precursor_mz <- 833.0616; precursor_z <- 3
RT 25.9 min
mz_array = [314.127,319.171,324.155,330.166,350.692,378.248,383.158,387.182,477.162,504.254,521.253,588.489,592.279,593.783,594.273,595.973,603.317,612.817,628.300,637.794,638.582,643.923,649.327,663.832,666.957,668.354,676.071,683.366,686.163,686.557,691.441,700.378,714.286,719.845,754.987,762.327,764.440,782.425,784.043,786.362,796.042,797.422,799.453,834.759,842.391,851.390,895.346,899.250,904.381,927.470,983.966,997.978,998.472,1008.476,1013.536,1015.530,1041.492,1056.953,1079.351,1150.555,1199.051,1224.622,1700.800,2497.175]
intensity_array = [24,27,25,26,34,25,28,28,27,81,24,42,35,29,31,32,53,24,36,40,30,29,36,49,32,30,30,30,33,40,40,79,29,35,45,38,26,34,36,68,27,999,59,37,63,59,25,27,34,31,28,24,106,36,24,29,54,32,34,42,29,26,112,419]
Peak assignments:
* 319.171 = y3
* 504.254 = y5
* 603.317 = y6
* 700.378 = y7
* 350.692 = y7^2
* 797.422 = y8
* 1041.492 = y10
* 521.253 = y10^2
* 387.182 = b4
* 683.366 = b7
* 782.425 = b8
* 1224.622 = b12
* 612.817 = b12^2
* 786.362 = b15^2
* 1700.800 = b16
* 628.300 = y12-H2O^2
* 998.472 = y19-H2O^2
* 764.440 = b8-H2O
* 719.845 = b14-H2O^2
* 842.391 = b16-NH3^2
* 2497.175 = prec
* 324.155 = internal EPP
* 330.166 = internal VET
* 477.162 = internal TMDE
Call: LSGEPAKVETPDTMDEPPVGQSGR [90%]
Mods: none | Elemental formula: C104H169N29O40S | Calculated monoisotopic mass: 2496.1802 Da | Precursor error: -6.9 ppm | Explained intensity: 64% | Bonds covered: 11 of 23 | Protein: Uncharacterized protein (CCNA_03901, A0A0H3ICZ4) | Taxon: Caulobacter vibrioides | Neutral mass: 2496.163 Da | Cleavage: one end was not made by the enzyme | Order not fixed by the main ion series: L1-E4, P5-K7, E9-D12, T13-M14, G20-Q21, S22-R24

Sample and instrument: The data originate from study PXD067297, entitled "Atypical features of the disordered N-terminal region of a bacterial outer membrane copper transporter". Sample from Caulobacter vibrioides NA1000. Sample details: strain: NA1000; medium: PYE. The proteins had been digested by trypsin. Instrument used: timsTOF Pro.